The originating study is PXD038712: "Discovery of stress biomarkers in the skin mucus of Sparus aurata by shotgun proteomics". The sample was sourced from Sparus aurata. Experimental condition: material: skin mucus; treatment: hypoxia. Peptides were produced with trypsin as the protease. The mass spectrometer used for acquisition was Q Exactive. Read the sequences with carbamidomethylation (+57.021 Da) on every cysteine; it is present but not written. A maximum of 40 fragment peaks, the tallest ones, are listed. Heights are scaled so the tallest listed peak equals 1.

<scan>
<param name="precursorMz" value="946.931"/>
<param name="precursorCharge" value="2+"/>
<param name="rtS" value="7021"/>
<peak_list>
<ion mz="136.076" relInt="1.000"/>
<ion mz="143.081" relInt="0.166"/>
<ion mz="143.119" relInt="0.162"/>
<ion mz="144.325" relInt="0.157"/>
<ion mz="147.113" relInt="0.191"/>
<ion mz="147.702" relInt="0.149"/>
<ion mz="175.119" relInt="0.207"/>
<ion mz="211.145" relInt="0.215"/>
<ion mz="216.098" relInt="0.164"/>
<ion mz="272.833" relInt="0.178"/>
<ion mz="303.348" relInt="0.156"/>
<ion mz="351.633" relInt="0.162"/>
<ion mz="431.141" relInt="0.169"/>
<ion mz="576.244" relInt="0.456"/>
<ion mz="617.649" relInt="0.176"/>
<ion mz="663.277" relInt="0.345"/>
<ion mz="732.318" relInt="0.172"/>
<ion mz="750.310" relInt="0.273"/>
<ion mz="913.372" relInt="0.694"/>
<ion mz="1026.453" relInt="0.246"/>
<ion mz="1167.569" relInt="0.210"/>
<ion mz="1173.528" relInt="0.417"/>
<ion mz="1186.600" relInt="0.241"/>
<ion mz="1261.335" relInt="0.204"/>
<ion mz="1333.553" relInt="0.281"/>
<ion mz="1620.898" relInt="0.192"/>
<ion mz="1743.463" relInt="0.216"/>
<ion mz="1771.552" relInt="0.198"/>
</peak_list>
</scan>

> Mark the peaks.
y1 +K at 147.113, y5 at 576.244, y6 +S at 663.277, y7 +S at 750.310, y8 +Y at 913.372, y9 +I at 1026.453, y10 +F at 1173.528, y11 +C at 1333.553, int. PL at 211.145, Y immonium at 136.076

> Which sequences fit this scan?
VSYPLCFIYSSPN(deam)GCK
Confidence in the match: highly likely
Other candidates: -

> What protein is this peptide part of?
Glia maturation factor (gmfg, A0A671UPP9), residues 68 to 83.

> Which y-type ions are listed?
y1, y5, y6, y7, y8, y9, y10 and y11.